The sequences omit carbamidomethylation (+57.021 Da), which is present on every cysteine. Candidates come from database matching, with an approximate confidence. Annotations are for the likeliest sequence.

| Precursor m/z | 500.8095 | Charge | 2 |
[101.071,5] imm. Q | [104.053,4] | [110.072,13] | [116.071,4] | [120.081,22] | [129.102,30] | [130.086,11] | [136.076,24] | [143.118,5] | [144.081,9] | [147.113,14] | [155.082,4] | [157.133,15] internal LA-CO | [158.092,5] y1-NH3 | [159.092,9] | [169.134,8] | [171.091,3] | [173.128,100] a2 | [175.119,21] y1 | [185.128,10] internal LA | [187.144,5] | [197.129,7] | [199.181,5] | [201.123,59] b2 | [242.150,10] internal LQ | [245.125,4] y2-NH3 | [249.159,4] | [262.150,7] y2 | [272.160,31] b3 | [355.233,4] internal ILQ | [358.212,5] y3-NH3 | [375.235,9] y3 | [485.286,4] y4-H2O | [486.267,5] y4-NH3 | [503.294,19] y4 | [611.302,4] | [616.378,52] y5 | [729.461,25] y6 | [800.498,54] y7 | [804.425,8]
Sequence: SLAILQLSR
Chance of being right: 99%
Modifications: none
Elemental formula: C44H81N13O13
Theoretical neutral mass: 999.6077 Da
Share of listed intensity explained: 70%
Bonds covered: 7 of 8
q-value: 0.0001
Protein's organism: Neurospora crassa
Order taken from the database: S1-L2

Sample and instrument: Sample origin: Neurospora crassa. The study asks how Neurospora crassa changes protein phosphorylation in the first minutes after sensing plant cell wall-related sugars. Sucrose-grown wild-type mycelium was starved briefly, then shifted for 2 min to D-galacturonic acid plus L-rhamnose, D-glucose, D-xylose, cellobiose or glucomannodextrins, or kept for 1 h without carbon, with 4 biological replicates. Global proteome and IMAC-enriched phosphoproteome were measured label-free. Sample conditions: strain: FGSC 2489; genotype: wild type; medium: Vogel's salts, pre-grown on 2% sucrose; treatment: glucomannodextrins; dose: 2 mM; time: 2 minute. Digestion enzyme: trypsin. Instrument: Q Exactive.